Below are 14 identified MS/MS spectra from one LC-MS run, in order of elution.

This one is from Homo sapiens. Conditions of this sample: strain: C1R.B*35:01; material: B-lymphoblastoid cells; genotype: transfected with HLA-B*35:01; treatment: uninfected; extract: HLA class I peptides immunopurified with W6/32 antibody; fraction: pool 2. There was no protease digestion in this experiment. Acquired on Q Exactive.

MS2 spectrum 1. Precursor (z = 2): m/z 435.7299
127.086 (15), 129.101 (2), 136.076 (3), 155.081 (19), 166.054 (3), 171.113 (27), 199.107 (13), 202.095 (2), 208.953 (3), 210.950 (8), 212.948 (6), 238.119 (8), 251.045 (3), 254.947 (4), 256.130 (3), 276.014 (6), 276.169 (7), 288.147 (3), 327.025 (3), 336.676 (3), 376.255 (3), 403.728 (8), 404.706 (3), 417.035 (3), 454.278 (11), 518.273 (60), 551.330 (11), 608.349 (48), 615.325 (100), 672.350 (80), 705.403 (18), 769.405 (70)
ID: TPGPPVRM(ox)
Match probability: 85%
Lower-ranked matches: TPGPPAHPP (confidence 15%)
Intensity explained: 89%; Source protein: SWI/SNF-related matrix-associated actin-dependent regulator of chromatin subfamily D member 1 (SMARCD1, Q96GM5); Residues whose order the peaks leave open: P5-R7
Identified fragments under the best match:
ion	m/z
y1	166.054
y4	518.273
y5	615.325
y6	672.350
y6++	336.676
y7	769.405
b2	199.107
b3	256.130
b7	705.403
y4-CH4SO	454.278
y5-CH4SO	551.330
y6-CH4SO	608.349
b3-H2O	238.119
a2	171.113
precursor-CH4SO++	403.728
internal PG-CO	127.086
internal PG	155.081

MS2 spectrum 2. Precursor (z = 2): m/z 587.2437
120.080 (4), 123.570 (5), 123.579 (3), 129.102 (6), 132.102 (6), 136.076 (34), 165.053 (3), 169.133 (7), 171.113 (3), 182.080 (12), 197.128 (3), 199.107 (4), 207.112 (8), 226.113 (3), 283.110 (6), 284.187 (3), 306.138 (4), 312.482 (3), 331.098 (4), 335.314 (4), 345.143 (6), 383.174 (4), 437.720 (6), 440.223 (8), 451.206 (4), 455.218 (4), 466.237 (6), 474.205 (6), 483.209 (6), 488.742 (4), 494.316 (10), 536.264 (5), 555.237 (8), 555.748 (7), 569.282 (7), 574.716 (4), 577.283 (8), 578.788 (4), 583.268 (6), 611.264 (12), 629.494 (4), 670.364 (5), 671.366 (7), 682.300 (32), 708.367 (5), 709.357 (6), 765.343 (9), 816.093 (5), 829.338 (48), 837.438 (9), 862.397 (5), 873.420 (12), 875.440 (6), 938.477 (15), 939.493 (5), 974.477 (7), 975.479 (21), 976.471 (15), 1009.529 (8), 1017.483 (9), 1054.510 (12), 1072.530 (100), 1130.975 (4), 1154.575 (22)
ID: (pyro)-QPHQHAM(ox)YY
Match probability: 99%
Intensity explained: 28%; Source protein: Insulin-degrading enzyme (IDE, P14735); Residues whose order the peaks leave open: Q1-Q4
Identified fragments:
ion	m/z
y1	182.080
y2	345.143
b4	474.205
b5	611.264
b5++	306.138
b6	682.300
b7	829.338
b7-CH4SO	765.343
a5	583.268
precursor-CH4SO++	555.237
imm Y	136.076

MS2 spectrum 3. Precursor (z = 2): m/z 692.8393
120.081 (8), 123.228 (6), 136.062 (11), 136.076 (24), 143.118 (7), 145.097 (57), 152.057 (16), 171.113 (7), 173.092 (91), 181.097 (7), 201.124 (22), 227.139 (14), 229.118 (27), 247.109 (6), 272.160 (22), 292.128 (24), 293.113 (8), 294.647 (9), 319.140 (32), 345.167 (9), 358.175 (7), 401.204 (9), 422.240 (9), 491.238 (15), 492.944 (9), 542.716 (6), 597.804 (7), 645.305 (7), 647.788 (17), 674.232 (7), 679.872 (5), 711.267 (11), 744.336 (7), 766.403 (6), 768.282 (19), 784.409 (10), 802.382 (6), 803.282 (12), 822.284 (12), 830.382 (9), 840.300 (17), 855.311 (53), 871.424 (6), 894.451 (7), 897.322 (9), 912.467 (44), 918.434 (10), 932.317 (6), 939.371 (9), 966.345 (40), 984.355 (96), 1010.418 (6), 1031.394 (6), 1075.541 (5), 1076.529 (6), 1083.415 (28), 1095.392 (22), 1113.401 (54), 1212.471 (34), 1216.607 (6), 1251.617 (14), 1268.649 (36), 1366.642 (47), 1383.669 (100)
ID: HPQQPPVQYQY
Match probability: 90%
Intensity explained: 13%; Source protein: Ribonuclease 3 (DROSHA, Q9NRR4); Residues whose order the peaks leave open: H1-Q4, P6-V7, Q10-Y11
Identified fragments:
ion	m/z
y7	894.451
b4	491.238
b5++	294.647
b7	784.409
b8	912.467
b9	1075.541
y2-H2O	292.128
y2-NH3	293.113
b3-H2O	345.167
b7-H2O	766.403
imm Y	136.076

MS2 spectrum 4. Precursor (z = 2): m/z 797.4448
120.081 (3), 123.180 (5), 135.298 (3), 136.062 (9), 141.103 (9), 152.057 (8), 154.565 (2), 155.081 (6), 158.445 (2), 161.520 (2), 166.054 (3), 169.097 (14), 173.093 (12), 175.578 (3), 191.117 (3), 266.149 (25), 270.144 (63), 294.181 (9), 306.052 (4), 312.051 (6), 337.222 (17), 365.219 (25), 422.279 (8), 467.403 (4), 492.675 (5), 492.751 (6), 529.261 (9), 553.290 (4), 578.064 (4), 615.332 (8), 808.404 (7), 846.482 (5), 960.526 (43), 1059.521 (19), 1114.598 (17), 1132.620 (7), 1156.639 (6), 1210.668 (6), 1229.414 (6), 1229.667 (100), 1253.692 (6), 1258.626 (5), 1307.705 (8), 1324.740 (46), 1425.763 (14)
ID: APPVPPVKPGAGAANPGP
Match probability: 90%
Intensity explained: 66%; Source protein: Disintegrin and metalloproteinase domain-containing protein 8 (ADAM8, P78325); Residues whose order the peaks leave open: A1-P2, P6-K8, P9-N15, G17-P18
Identified fragments:
ion	m/z
y2	173.093
y3	270.144
y10	808.404
y13	1132.620
y14	1229.667
y14++	615.332
y16	1425.763
b2	169.097
b3	266.149
b4	365.219
b15	1324.740
y2-H2O	155.081
b15-NH3	1307.705
a2	141.103
a4	337.222
internal PPV	294.181
internal PPVK	422.279

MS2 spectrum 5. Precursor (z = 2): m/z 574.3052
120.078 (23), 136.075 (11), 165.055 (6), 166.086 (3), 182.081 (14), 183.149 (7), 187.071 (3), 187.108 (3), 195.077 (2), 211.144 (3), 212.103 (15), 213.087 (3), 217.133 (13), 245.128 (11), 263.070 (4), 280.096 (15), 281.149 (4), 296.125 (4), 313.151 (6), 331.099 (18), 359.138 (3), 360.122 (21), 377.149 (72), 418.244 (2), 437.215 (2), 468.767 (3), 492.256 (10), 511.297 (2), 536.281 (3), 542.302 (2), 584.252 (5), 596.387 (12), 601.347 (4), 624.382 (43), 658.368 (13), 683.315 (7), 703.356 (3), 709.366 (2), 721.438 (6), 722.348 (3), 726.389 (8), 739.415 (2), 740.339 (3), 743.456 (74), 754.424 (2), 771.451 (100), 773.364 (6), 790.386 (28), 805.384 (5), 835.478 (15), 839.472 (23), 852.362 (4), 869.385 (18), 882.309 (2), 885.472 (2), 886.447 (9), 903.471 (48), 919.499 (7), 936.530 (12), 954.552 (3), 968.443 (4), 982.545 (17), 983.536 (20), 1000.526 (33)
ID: FPISRGIPNM(ox)
Match probability: 99%
Intensity explained: 73%; Source protein: Multifunctional methyltransferase subunit TRM112-like protein (TRMT112, Q9UI30); Residues whose order the peaks leave open: none
Identified fragments:
ion	m/z
y2	280.096
y3	377.149
y6	703.356
y7	790.386
y8	903.471
y9	1000.526
b2	245.128
b5	601.347
b6	658.368
b7	771.451
b9	982.545
y2-NH3	263.070
y3-CH4SO	313.151
y3-H2O	359.138
y3-NH3	360.122
y7-CH4SO	726.389
y7-NH3	773.364
y8-CH4SO	839.472
y8-NH3	886.447
y9-CH4SO	936.530
y9-NH3++	492.256
b7-NH3	754.424
a2	217.133
a7	743.456
a9	954.552
precursor-CH4SO++	542.302
internal PI-CO	183.149
internal PI	211.144
internal PN	212.103
internal PISRG	511.297
internal PISRGI	624.382
Probable second peptide in the scan: M(ox)PPQNVGEVY (2+), giving y1 182.081, y2 281.149, b5 584.252, b6 683.315, b7 740.339, b8 869.385

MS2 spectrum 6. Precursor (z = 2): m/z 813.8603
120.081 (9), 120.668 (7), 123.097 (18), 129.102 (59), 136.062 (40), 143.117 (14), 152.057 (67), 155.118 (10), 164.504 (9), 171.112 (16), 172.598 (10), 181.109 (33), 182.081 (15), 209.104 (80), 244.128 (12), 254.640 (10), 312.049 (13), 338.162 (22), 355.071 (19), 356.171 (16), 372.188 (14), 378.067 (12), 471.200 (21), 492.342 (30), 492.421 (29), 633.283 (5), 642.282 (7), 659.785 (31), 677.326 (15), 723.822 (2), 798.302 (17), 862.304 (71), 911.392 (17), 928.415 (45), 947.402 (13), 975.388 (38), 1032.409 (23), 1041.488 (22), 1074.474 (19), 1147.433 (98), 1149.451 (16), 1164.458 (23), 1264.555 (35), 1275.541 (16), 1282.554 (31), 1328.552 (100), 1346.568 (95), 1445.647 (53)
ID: HAFDM(ox)EDLGDKAVY
Match probability: 99%
Intensity explained: 57%; Source protein: CDGSH iron-sulfur domain-containing protein 1 (CISD1, Q9NZ45); Residues whose order the peaks leave open: H1-A2, M5-D7
Identified fragments:
ion	m/z
y1	182.081
b2	209.104
b3	356.171
b4	471.200
b7	862.304
b8	975.388
b9	1032.409
b10	1147.433
b11	1275.541
b12	1346.568
b13	1445.647
b3-H2O	338.162
b7-CH4SO	798.302
b8-CH4SO	911.392
b12-H2O	1328.552
a2	181.109
internal LG-CO	143.117
internal LG	171.112
internal DK	244.128
internal GDKA	372.188
imm F	120.081

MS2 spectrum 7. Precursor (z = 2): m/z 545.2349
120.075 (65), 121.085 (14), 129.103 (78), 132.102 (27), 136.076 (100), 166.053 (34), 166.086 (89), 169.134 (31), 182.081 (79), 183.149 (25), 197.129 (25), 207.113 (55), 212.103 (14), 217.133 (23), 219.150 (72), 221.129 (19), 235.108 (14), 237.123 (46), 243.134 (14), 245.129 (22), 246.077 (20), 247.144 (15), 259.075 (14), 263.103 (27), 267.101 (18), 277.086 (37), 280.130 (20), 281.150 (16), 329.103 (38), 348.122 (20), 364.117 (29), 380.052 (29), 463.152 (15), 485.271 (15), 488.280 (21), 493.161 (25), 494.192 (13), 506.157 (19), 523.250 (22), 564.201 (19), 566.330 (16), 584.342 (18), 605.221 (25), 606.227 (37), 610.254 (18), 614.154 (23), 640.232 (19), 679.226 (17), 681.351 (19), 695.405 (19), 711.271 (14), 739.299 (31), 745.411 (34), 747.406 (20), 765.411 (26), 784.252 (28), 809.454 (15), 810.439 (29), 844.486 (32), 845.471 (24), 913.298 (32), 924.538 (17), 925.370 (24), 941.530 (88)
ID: VFSEM(ox)EANF
Match probability: 90%
Intensity explained: 14%; Source protein: Acidic fibroblast growth factor intracellular-binding protein (FIBP, O43427); Residues whose order the peaks leave open: V1-F2, S3-M5
Identified fragments:
ion	m/z
y1	166.086
y2	280.130
b2	247.144
b5	610.254
b6	739.299
y2-NH3	263.103
a2	219.150

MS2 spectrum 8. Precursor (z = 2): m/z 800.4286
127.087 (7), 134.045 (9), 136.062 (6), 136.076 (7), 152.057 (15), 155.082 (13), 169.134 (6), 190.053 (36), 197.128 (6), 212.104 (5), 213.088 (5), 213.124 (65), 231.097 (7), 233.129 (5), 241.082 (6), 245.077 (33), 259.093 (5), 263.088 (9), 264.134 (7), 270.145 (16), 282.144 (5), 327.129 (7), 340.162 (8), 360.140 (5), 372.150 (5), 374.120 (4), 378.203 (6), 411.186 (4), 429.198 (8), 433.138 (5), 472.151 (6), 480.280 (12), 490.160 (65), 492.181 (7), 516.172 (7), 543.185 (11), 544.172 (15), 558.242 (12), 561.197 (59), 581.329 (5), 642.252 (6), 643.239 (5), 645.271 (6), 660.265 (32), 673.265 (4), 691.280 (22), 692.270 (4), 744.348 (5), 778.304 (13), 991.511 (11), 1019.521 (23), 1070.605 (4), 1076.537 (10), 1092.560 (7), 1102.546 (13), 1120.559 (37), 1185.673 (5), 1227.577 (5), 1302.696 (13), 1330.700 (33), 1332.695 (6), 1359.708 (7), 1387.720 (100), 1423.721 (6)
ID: SDVEVYRAVTPLGPP
Match probability: 90%
Intensity explained: 35%; Source protein: HLA class II histocompatibility antigen, DQ beta 1 chain (HLA-DQB1, P01920); Residues whose order the peaks leave open: S1-V5, Y6-V9, P11-L12
Identified fragments:
ion	m/z
y2	213.124
y3	270.145
y5	480.280
y6	581.329
y10	1070.605
b9	1019.521
b10	1120.559
b12	1330.700
b13	1387.720
b10-H2O	1102.546
imm Y	136.076

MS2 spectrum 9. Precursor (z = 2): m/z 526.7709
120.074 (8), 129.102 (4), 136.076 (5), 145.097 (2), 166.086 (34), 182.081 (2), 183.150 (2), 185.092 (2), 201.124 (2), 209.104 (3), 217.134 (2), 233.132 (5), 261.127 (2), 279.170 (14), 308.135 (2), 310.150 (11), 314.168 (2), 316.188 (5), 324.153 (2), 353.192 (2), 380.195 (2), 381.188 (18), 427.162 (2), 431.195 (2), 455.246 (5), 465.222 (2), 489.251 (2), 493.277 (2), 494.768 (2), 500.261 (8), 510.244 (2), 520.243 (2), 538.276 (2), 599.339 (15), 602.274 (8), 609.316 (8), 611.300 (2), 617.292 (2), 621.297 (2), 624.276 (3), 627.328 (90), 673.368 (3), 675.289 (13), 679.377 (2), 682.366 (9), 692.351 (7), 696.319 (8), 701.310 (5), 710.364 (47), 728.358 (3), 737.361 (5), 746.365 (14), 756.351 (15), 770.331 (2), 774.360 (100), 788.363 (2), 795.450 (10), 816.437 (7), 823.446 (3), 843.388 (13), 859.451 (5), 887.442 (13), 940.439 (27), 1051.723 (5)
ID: TAHAFVM(ox)IF
Match probability: 99%
Intensity explained: 66%; Source protein: Cytochrome c oxidase subunit 1 (MT-CO1, P00395); Residues whose order the peaks leave open: T1-H3, F5-V6
Identified fragments:
ion	m/z
y1	166.086
y2	279.170
b3	310.150
b4	381.188
b6	627.328
b6++	314.168
b7	774.360
b8	887.442
y6-CH4SO	679.377
y7-CH4SO	816.437
b5-H2O	510.244
b6-H2O	609.316
b7-CH4SO	710.364
b7-H2O	756.351
b8-CH4SO	823.446
a2	145.097
a4	353.192
a7	746.365
a8	859.451
precursor-CH4SO++	494.768
internal AH	209.104
internal M(ox)I-CO	233.132
internal M(ox)I	261.127

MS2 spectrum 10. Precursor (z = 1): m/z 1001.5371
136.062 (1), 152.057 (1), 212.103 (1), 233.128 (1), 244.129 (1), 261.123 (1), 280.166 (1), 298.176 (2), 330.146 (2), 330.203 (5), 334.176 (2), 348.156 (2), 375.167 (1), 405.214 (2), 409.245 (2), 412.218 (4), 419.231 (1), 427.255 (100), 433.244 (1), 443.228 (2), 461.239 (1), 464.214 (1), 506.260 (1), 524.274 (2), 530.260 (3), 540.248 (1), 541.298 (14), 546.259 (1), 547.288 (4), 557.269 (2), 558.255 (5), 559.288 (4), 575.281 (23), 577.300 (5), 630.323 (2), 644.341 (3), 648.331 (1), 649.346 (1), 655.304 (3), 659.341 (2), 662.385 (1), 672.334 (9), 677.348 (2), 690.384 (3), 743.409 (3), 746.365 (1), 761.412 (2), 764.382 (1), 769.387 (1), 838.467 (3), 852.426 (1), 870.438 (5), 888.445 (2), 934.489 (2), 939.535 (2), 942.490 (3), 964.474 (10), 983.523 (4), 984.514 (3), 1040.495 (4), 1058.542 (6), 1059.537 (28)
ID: YPSINPPTL
Match probability: 99%
Intensity explained: 66%; Source protein: CCR4-NOT transcription complex subunit 9 (CNOT9, Q92600); Residues whose order the peaks leave open: none
Identified fragments:
ion	m/z
y3	330.203
y4	427.255
y5	541.298
y8	838.467
b2	261.123
b3	348.156
b4	461.239
b5	575.281
b6	672.334
b7	769.387
b8	870.438
y4-H2O	409.245
y5-NH3	524.274
b4-H2O	443.228
b5-H2O	557.269
b5-NH3	558.255
b6-NH3	655.304
b8-H2O	852.426
a2	233.128
a4	433.244
a5	547.288
a6	644.341
precursor-H2O	983.523
internal NP	212.103
internal PSI-H2O	280.166
internal PSI	298.176
internal PSIN	412.218

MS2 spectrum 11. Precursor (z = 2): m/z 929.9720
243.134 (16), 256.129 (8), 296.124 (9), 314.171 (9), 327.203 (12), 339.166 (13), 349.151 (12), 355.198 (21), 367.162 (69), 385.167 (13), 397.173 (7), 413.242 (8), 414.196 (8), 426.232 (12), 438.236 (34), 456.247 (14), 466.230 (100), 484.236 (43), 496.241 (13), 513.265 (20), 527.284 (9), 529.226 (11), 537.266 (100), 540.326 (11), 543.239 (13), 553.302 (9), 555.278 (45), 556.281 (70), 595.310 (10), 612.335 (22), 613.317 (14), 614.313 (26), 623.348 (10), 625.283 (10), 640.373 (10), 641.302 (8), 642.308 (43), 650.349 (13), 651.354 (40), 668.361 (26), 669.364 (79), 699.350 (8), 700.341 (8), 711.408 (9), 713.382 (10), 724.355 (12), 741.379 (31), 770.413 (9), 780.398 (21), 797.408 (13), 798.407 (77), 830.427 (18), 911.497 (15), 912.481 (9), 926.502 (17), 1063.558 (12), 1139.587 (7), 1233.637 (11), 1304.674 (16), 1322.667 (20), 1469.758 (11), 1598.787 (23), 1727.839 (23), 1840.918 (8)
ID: SNNRLDLLHSTAFEEL
Match probability: 90%
Intensity explained: 11%; Source protein: Toll-like receptor 7 (TLR7, Q9NYK1); Residues whose order the peaks leave open: S1-D6, S10-A12
Identified fragments:
ion	m/z
b6	700.341
b8	926.502
b9	1063.558
b12	1322.667
b13	1469.758
b14	1598.787
b15	1727.839
y2-H2O	243.134
b11-H2O	1233.637
b12-H2O	1304.674

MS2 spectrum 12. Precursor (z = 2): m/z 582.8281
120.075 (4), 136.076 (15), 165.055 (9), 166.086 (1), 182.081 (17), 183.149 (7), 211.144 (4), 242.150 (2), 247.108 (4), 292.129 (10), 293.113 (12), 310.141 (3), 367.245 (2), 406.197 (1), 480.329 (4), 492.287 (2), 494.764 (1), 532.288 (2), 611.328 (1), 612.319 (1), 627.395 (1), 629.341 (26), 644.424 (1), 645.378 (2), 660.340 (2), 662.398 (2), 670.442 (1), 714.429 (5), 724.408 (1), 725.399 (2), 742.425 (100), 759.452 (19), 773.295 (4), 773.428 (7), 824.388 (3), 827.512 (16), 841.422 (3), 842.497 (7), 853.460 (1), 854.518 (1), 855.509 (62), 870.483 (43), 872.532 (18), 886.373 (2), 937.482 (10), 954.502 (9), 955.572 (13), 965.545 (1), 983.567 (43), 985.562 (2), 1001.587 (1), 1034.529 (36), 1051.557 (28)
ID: LPLRFDLQY
Match probability: 99%
Intensity explained: 77%; Source protein: Threonine--tRNA ligase, mitochondrial (TARS2, Q9BW92); Residues whose order the peaks leave open: none
Identified fragments:
ion	m/z
y1	182.081
y2	310.141
y6	841.422
y7	954.502
y8	1051.557
b2	211.144
b4	480.329
b5	627.395
b6	742.425
b7	855.509
b8	983.567
b8++	492.287
y2-H2O	292.129
y2-NH3	293.113
y3-NH3	406.197
y6-NH3	824.388
y7-NH3	937.482
y8-NH3	1034.529
b6-H2O	724.408
b6-NH3	725.399
a2	183.149
a6	714.429
a7	827.512
a8	955.572
internal LQ	242.150
internal PLR	367.245
internal LRFD	532.288
internal PLRFD	629.341
imm Y	136.076

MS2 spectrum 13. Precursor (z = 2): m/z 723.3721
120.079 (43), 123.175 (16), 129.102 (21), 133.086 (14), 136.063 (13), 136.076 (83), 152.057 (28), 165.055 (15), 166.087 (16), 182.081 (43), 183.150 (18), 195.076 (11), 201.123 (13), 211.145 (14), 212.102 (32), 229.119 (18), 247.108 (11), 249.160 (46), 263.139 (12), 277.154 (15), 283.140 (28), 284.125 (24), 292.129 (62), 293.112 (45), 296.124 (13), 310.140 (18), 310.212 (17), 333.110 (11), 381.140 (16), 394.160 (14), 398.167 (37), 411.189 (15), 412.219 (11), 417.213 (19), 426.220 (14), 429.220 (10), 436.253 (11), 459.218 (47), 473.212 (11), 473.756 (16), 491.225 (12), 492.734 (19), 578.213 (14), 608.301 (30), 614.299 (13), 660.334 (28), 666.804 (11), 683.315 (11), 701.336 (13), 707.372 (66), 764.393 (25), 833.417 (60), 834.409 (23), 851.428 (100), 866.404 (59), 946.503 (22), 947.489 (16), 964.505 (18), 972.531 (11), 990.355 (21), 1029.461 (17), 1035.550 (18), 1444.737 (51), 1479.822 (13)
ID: NPADPLVGSIATQY
Match probability: 99%
Intensity explained: 55%; Residues whose order the peaks leave open: N1-P2, P5-L6
Identified fragments:
ion	m/z
y1	182.081
y2	310.140
y3	411.189
b2	212.102
b3	283.140
b4	398.167
b6	608.301
b7	707.372
b8	764.393
b9	851.428
b10	964.505
b11	1035.550
y2-H2O	292.129
y2-NH3	293.112
y3-NH3	394.160
b2-NH3	195.076
b4-NH3	381.140
b9-H2O	833.417
b9-NH3	834.409
b10-H2O	946.503
b10-NH3	947.489
internal PL-CO	183.150
internal SI	201.123
internal PL	211.145
internal PAD	284.125
internal PLV	310.212
imm Y	136.076

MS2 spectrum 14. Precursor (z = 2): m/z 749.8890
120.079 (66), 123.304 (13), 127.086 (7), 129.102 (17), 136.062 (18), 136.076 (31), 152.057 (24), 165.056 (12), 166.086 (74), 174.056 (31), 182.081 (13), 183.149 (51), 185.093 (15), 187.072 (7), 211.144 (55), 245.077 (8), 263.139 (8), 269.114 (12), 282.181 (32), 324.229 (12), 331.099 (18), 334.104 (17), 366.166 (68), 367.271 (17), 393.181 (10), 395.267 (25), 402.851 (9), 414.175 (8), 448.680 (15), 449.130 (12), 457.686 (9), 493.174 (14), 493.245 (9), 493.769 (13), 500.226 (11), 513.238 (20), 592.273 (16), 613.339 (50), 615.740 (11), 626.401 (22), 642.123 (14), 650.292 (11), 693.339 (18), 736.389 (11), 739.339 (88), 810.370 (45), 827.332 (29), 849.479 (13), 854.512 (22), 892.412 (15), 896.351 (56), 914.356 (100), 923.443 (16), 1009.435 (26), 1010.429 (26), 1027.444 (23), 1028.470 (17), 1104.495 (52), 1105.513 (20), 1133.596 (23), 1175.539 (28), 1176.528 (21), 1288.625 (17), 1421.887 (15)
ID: LPIAPDLEHFPSY
Match probability: 99%
Intensity explained: 44%; Source protein: G patch domain-containing protein 8 (GPATCH8, Q9UKJ3); Residues whose order the peaks leave open: P5-D6, L7-E8
Identified fragments:
ion	m/z
y1	182.081
y2	269.114
y3	366.166
y4	513.238
y5	650.292
y7	892.412
y9	1104.495
y10	1175.539
y11	1288.625
y12++	693.339
b2	211.144
b3	324.229
b4	395.267
b8	849.479
b9++	493.769
b10	1133.596
a2	183.149
a4	367.271
internal PIA	282.181
internal EHF	414.175
internal PDLEH	592.273
internal PDLEHF	739.339
imm F	120.079
imm Y	136.076